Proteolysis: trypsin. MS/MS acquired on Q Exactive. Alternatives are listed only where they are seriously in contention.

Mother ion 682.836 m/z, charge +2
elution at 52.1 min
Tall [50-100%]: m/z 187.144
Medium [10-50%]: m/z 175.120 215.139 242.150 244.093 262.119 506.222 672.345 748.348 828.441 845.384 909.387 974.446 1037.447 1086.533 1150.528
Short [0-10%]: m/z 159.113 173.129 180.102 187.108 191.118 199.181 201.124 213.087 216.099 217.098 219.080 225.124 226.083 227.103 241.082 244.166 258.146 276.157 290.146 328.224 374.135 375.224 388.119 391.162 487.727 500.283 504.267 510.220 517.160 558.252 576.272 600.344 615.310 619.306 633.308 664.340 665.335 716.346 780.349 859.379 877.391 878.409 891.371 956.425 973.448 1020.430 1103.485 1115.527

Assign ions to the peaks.
276.157 = y2 +EK; 375.224 = y3 +V; 504.267 = y4 +E; 633.308 = y5 +E; 780.349 = y6 +M[+15.9949]; 909.387 = y7 +E; 1037.447 = y8 +Q; 1150.528 = y9 +L; 215.139 = b2 +TI; 328.224 = b3 +L; 258.146 = y2-H2O; 716.346 = y6-CH4SO; 845.384 = y7-CH4SO; 891.371 = y7-H2O; 973.448 = y8-CH4SO; 510.220 = y8-H2O^2; 1086.533 = y9-CH4SO; 187.144 = a2; 242.150 = int(LQ)

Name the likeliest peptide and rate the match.
1. TILQEM[+15.9949]EEVEK 0.99